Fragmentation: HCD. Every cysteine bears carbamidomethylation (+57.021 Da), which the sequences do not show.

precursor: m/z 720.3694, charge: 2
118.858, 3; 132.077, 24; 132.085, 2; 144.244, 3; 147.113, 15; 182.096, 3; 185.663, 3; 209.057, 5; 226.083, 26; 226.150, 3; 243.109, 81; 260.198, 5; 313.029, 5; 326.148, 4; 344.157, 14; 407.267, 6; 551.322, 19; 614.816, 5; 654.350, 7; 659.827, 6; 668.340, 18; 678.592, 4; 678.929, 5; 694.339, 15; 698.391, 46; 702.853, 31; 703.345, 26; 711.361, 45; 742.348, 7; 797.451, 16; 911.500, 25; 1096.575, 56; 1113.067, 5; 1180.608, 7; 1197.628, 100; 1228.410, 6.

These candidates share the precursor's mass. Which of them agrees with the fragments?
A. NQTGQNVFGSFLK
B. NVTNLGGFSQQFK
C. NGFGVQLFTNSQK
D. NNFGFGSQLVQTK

A

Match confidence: firm
Ions assigned:
- y(1), 147.113
- y(2), 260.198
- y(3), 407.267
- y(5), 551.322
- y(6), 698.391
- y(7), 797.451
- y(8), 911.500
- y(10), 1096.575
- y(11), 1197.628
- b(2), 243.109
- b(3), 344.157
- b(7), 742.348
- y(11)-NH3, 1180.608
- y(12)-H2O²⁺, 654.350
- b(2)-NH3, 226.083
- b(3)-H2O, 326.148
- precursor-H2O²⁺, 711.361